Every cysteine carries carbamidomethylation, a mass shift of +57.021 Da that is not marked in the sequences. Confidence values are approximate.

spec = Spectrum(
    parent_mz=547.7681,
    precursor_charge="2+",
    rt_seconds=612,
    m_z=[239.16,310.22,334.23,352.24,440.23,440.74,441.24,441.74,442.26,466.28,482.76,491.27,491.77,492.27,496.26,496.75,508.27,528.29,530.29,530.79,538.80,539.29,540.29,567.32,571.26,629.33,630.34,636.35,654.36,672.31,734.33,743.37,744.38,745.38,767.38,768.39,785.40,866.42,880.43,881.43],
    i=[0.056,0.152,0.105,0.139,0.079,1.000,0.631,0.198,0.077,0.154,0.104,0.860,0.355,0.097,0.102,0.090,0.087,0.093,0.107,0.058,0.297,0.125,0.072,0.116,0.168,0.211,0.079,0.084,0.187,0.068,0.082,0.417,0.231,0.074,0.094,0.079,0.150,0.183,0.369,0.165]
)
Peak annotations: 310.22 = y2+, 441.24 = y3+, 528.29 = y4+, 629.33 = y5+, 743.37 = y6+, 880.43 = y7+, 440.74 = y7++, 491.27 = y8++, 352.24 = b3+, 466.28 = b4+, 567.32 = b5+, 654.36 = b6+, 785.40 = b7+, 334.23 = b3-H2O+, 636.35 = b6-H2O+, 767.38 = b7-H2O+, 538.80 = prec-H2O++, 630.34 = y5+ isotope, 744.38 = y6+ isotope, 881.43 = y7+ isotope
Interpretation: LTHNTSMYK - almost certain, 99%
Mass error: -0.9 ppm
Matched intensity: 71%
Backbone bonds with an ion: 7 of 8
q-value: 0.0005
Cleavage: one end was not made by the enzyme

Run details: organism=Saccharomyces cerevisiae. Protein digestion was performed with trypsin. Fragment tolerance: 0.5 m/z.